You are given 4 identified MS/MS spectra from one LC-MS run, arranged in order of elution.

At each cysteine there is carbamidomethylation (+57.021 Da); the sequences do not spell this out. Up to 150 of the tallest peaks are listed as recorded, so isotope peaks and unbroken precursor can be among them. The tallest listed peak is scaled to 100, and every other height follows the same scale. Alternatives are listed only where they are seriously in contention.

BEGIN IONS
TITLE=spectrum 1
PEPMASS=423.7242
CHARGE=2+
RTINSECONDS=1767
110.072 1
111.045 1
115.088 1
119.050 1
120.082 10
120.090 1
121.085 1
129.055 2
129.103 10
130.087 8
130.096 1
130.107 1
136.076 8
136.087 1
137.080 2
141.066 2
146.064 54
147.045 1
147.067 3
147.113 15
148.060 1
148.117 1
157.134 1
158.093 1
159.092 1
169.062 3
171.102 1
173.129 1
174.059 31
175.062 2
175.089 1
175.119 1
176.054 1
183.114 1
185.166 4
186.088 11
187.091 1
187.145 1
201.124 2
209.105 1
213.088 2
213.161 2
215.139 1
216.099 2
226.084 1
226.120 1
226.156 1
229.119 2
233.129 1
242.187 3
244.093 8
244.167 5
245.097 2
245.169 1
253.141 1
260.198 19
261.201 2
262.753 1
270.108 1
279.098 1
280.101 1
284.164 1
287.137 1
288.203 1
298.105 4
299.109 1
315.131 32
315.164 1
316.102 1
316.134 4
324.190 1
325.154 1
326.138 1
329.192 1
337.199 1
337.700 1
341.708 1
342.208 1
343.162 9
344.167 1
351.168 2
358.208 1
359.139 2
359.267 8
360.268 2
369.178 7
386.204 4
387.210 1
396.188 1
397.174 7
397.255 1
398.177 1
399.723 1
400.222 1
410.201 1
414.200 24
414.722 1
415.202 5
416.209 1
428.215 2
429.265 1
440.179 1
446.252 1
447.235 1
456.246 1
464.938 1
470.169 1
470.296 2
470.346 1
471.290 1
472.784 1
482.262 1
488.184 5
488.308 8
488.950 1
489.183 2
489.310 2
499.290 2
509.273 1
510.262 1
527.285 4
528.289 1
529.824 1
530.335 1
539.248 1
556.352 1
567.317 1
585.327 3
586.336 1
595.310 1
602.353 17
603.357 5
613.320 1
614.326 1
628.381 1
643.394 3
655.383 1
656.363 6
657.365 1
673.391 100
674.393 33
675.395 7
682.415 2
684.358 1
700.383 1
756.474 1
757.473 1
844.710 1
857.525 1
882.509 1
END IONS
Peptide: [+42.0106]-MANEVIK
Estimated confidence: firm, 99%
Chemical formula: C36H63N9O12S | Precursor mass error: +2.5 ppm | Share of listed intensity explained: 80% | Source protein: Alcohol dehydrogenase class-3 (ADH5, P11766) | Observed mass: 845.434 Da
Fragment assignments: 673.391 y6, 146.064 a1, 674.393 y6 iso1, 315.131 internal-ANE, 174.059 b1, 414.200 internal-ANEV, 260.198 y2, 602.353 y5, 147.113 y1, 186.088 internal-AN, 129.103 y1-H2O, 343.162 internal-NEV, 130.087 y1-NH3, 359.267 y3, 244.093 internal-NE, 488.308 y4, 675.395 y6 iso2, 656.363 y6-NH3, 488.184 b4, 603.357 y5 iso1, 415.202 internal-ANEV iso1, 316.134 internal-ANE iso1, 185.166 internal-VI-CO, 585.327 y5-NH3, 147.067 a1 iso1, 242.187 y2-H2O, 261.201 y2 iso1, 245.097 internal-NE iso1, 229.119 internal-EV, 175.062 b1 iso1, 360.268 y3 iso1, 201.124 internal-EV-CO, 216.099 internal-NE-CO, 489.310 y4 iso1, 470.296 y4-H2O, 213.161 internal-VI, 489.183 b4 iso1, 359.139 b3, 657.365 y6-NH3 iso1, 344.167 internal-NEV iso1, 456.246 internal-NEVI, 655.383 y6-H2O, 470.169 b4-H2O, 337.199 y6 2+, 586.336 y5-NH3 iso1, 187.091 internal-AN iso1, 130.107 y1-H2O iso1, 416.209 internal-ANEV iso2, 414.722 precursor-H2O 2+, 325.154 internal-NEV-H2O, 158.093 internal-AN-CO, 148.117 y1 iso1, 226.084 internal-NE-H2O, 337.700 y6 2+ iso1

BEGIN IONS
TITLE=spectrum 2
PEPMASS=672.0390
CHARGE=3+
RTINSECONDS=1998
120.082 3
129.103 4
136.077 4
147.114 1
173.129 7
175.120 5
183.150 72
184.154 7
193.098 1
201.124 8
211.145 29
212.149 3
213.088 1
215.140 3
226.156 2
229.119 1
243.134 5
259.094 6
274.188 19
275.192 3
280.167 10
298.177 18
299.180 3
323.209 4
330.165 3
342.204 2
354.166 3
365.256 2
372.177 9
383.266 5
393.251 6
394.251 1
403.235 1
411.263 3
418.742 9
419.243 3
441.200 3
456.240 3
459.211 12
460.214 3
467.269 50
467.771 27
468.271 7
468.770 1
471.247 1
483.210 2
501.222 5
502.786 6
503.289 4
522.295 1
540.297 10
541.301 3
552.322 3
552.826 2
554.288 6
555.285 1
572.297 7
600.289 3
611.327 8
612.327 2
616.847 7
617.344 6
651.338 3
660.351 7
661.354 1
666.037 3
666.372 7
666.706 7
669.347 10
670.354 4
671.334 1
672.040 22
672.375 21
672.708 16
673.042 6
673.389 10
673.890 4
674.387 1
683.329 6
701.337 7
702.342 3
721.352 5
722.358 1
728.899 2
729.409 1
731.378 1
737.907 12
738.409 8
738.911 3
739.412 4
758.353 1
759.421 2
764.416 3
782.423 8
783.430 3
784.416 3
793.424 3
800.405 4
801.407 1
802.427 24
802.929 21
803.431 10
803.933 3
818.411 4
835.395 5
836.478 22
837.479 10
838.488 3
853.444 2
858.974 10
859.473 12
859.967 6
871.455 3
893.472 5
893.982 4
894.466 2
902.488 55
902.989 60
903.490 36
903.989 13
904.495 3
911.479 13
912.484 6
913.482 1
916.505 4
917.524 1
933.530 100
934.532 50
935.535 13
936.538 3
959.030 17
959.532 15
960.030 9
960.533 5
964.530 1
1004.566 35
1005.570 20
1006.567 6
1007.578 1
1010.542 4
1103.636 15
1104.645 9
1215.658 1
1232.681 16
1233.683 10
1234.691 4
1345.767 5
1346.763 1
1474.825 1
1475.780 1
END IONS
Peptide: PLSIEEIEVAPPKAHEVR
Estimated confidence: firm, 99%
Chemical formula: C90H148N24O28 | Precursor mass error: +2.8 ppm | Share of listed intensity explained: 89% | Source protein: Alcohol dehydrogenase class-3 (ADH5, P11766) | Observed mass: 2013.095 Da
Fragment assignments: 933.530 y8, 183.150 a2, 902.989 y16 2+ iso1, 902.488 y16 2+, 934.532 y8 iso1, 467.269 y8 2+, 903.490 y16 2+ iso2, 1004.566 y9, 211.145 b2, 467.771 y8 2+ iso1, 802.427 y14 2+, 836.478 y7, 672.040 precursor 3+, 802.929 y14 2+ iso1, 672.375 precursor 3+ iso1, 1005.570 y9 iso1, 274.188 y2, 298.177 b3, 959.030 y17 2+, 672.708 precursor 3+ iso2, 1232.681 y11, 959.532 y17 2+ iso1, 1103.636 y10, 935.535 y8 iso2, 903.989 y16 2+ iso3, 911.479 b8, 737.907 b14 2+, 459.211 internal-SIEE, 859.473 y15 2+ iso1, 1233.683 y11 iso1, 858.974 y15 2+, 803.431 y14 2+ iso2, 669.347 b6, 280.167 b3-H2O, 837.479 y7 iso1, 960.030 y17 2+ iso2, 372.177 internal-IEE, 1104.645 y10 iso1, 418.742 y7 2+, 738.409 b14 2+ iso1, 611.327 y5, 201.124 internal-LS, 173.129 internal-LS-CO, 660.351 internal-PPKAHE, 616.847 y11 2+, 468.271 y8 2+ iso2, 184.154 a2 iso1, 666.372 precursor-NH3 3+, 666.706 precursor-NH3 3+ iso1, 1006.567 y9 iso2, 502.786 y9 2+, 912.484 b8 iso1, 259.094 internal-EE, 393.251 b4-H2O, 673.042 precursor 3+ iso3, 617.344 y11 2+ iso1, 243.134 internal-IE, 893.472 b8-H2O, 175.120 y1, 960.533 y17 2+ iso3, 383.266 a4, 501.222 internal-EEIE, 1345.767 y12, 739.412 b14 2+ iso3, 916.505 y8-NH3, 323.209 internal-PPK, 503.289 y9 2+ iso1, 1234.691 y11 iso2, 670.354 b6 iso1, 1010.542 b9, 212.149 b2 iso1, 666.037 precursor-H2O 3+, 354.166 internal-IEE-H2O, 738.911 b14 2+ iso2, 803.933 y14 2+ iso3, 793.424 y14-H2O 2+, 330.165 internal-SIE, 552.322 y10 2+, 936.538 y8 iso3, 460.214 internal-SIEE iso1, 419.243 y7 2+ iso1, 411.263 b4, 275.192 y2 iso1, 764.416 b7-H2O, 651.338 b6-H2O, 299.180 b3 iso1, 838.488 y7 iso2, 215.140 internal-IE-CO, 552.826 y10 2+ iso1, 612.327 y5 iso1, 342.204 internal-IEV, 226.156 internal-PK, 913.482 b8 iso2, 1215.658 y11-NH3, 471.247 internal-EIEV, 394.251 b4-H2O iso1, 1474.825 b14, 661.354 internal-PPKAHE iso1, 1346.763 y12 iso1, 229.119 internal-EV, 522.295 b5-H2O, 403.235 y3, 1007.578 y9 iso3, 468.770 y8 2+ iso3

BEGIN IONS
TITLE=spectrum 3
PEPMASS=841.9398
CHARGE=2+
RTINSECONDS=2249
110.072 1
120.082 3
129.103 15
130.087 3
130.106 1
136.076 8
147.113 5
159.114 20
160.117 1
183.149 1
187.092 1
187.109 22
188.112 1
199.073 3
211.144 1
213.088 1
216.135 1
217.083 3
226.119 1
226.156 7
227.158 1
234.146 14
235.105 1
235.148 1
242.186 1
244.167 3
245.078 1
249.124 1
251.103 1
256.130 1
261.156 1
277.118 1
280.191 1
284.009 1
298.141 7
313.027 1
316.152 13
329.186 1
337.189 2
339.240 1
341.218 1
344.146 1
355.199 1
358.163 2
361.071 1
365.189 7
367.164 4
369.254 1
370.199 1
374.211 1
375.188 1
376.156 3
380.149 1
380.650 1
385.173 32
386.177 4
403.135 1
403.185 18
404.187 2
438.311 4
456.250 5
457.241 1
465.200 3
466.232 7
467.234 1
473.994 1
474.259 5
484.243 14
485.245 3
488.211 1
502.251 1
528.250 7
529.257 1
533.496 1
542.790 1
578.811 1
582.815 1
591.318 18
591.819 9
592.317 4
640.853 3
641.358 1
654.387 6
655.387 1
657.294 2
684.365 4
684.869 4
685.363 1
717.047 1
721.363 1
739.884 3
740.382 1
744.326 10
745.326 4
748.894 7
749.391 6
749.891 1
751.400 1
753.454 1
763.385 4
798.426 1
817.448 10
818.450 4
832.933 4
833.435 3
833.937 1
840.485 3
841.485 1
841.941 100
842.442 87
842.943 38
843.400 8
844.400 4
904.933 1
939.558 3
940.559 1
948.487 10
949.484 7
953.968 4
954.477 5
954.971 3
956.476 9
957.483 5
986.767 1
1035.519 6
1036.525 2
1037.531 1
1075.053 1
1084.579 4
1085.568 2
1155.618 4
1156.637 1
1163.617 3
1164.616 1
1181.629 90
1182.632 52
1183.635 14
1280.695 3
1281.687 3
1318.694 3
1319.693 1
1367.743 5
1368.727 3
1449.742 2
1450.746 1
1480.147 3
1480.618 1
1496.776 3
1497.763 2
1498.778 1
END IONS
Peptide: SVESVPKLVSEYMSK
Estimated confidence: firm, 99%
Chemical formula: C74H123N17O25S | Precursor mass error: +3.2 ppm | Share of listed intensity explained: 83% | Source protein: Alcohol dehydrogenase class-3 (ADH5, P11766) | Observed mass: 1681.865 Da
Fragment assignments: 841.941 precursor 2+, 1181.629 y10, 842.442 precursor 2+ iso1, 1182.632 y10 iso1, 842.943 precursor 2+ iso2, 385.173 b4-H2O, 187.109 b2, 159.114 a2, 403.185 b4, 591.318 y10 2+, 129.103 y1-H2O, 484.243 b5-H2O, 234.146 y2, 1183.635 y10 iso2, 316.152 b3, 744.326 y6, 591.819 y10 2+ iso1, 956.476 y8, 136.076 imm Y, 226.156 internal-PK, 298.141 b3-H2O, 748.894 y13 2+, 528.250 y4, 365.189 y3, 654.387 internal-PKLVSE, 749.391 y13 2+ iso1, 474.259 a5, 1367.743 y12, 147.113 y1, 957.483 y8 iso1, 592.317 y10 2+ iso2, 832.933 precursor-H2O 2+, 386.177 b4-H2O iso1, 684.869 y12 2+ iso1, 438.311 internal-VPKL, 1084.579 y9, 684.365 y12 2+, 745.326 y6 iso1, 1155.618 b11, 1281.687 y11 iso1, 199.073 internal-ES-H2O, 833.435 precursor-H2O 2+ iso1, 1280.695 y11, 1496.776 y13, 640.853 y11 2+, 1163.617 y10-H2O, 130.087 y1-NH3, 1318.694 b12, 485.245 b5-H2O iso1, 217.083 internal-ES, 939.558 b9, 739.884 y13-H2O 2+, 657.294 y5, 404.187 b4 iso1, 1449.742 b13, 339.240 internal-PKL, 502.251 b5, 355.199 b7-H2O 2+, 655.387 internal-PKLVSE iso1, 216.135 y2-H2O, 188.112 b2 iso1, 740.382 y13-H2O 2+ iso1, 1450.746 b13 iso1, 529.257 y4 iso1, 798.426 y14 2+, 160.117 a2 iso1, 242.186 internal-KL, 641.358 y11 2+ iso1, 542.790 y9 2+, 1319.693 b12 iso1, 833.937 precursor-H2O 2+ iso2, 749.891 y13 2+ iso2, 1164.616 y10-H2O iso1, 380.149 internal-SEY, 235.148 y2 iso1, 940.559 b9 iso1, 130.106 y1-H2O iso1, 227.158 internal-PK iso1, 375.188 a4

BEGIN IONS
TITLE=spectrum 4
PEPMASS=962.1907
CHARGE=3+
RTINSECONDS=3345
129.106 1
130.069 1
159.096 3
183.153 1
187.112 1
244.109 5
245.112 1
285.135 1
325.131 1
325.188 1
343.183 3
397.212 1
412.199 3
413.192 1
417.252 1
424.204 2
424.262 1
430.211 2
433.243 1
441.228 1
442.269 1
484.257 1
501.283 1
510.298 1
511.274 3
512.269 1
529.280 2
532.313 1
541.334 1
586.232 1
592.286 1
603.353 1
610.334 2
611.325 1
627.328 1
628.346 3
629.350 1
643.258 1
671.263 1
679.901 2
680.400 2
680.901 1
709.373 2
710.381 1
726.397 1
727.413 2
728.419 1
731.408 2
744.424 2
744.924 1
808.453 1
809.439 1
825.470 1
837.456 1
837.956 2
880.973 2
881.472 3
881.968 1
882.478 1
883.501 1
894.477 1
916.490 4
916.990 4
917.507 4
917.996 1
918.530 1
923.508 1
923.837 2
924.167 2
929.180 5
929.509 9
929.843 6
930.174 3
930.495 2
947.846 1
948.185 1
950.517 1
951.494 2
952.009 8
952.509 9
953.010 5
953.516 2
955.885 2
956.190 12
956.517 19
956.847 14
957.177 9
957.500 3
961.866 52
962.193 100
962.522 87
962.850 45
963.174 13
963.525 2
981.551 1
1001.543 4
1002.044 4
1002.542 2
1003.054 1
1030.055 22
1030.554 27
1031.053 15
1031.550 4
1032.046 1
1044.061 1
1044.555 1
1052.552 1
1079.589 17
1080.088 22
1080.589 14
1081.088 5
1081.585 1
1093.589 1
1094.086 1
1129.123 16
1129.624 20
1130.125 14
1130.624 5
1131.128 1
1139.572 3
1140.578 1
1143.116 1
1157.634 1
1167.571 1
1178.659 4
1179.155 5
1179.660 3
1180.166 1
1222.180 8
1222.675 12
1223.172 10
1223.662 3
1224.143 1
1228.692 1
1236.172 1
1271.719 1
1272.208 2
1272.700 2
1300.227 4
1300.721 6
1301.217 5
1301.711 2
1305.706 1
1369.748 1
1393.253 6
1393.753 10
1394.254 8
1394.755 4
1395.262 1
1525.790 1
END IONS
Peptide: [+42.0106]-GWGVSVVVGVAASGEEIATRPFQLVTGR
Estimated confidence: good, 90%
Chemical formula: C129H206N36O39 | Precursor mass error: +9.0 ppm | Share of listed intensity explained: 79% | Source protein: Alcohol dehydrogenase class-3 (ADH5, P11766) | Observed mass: 2883.550 Da
Fragment assignments: 962.193 precursor 3+, 962.522 precursor 3+ iso1, 962.850 precursor 3+ iso2, 1030.554 y20 2+ iso1, 1030.055 y20 2+, 1080.088 y21 2+ iso1, 1129.624 y22 2+ iso1, 956.517 precursor-H2O 3+ iso1, 1079.589 y21 2+, 1129.123 y22 2+, 1031.053 y20 2+ iso2, 956.847 precursor-H2O 3+ iso2, 1130.125 y22 2+ iso2, 1080.589 y21 2+ iso2, 1222.675 y24 2+ iso1, 956.190 precursor-H2O 3+, 1393.753 y27 2+ iso1, 1223.172 y24 2+ iso2, 952.509 y18 2+ iso1, 929.509 y27 3+ iso1, 957.177 precursor-H2O 3+ iso3, 1222.180 y24 2+, 1394.254 y27 2+ iso2, 952.009 y18 2+, 929.843 y27 3+ iso2, 1300.721 y26 2+ iso1, 1393.253 y27 2+, 929.180 y27 3+, 1179.155 y23 2+ iso1, 1130.624 y22 2+ iso3, 1301.217 y26 2+ iso2, 244.109 internal-WG, 953.010 y18 2+ iso2, 1081.088 y21 2+ iso3, 1001.543 y19 2+, 1002.044 y19 2+ iso1, 916.490 y17 2+, 1031.550 y20 2+ iso3, 1178.659 y23 2+, 916.990 y17 2+ iso1, 1300.227 y26 2+, 1394.755 y27 2+ iso3, 1179.660 y23 2+ iso2, 930.174 y27 3+ iso3, 881.472 y16 2+ iso1, 1002.542 y19 2+ iso2, 880.973 y16 2+, 1301.711 y26 2+ iso3, 680.400 y12 2+ iso1, 679.901 y12 2+, 709.373 b7-H2O, 430.211 internal-WGVS, 744.424 y13 2+, 953.516 y18 2+ iso3, 424.204 b4-H2O, 837.956 y15 2+ iso1, 1271.719 y25 2+, 1180.166 y23 2+ iso3, 744.924 y13 2+ iso1, 837.456 y15 2+, 881.968 y16 2+ iso2, 442.269 internal-QLVT, 325.131 b3-H2O, 710.381 b7-H2O iso1, 1228.692 y11-NH3, 882.478 y16 2+ iso3, 680.901 y12 2+ iso2, 245.112 internal-WG iso1

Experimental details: Sampled organism(s): Homo sapiens. The digest was prepared with trypsin. Fragmentation: HCD.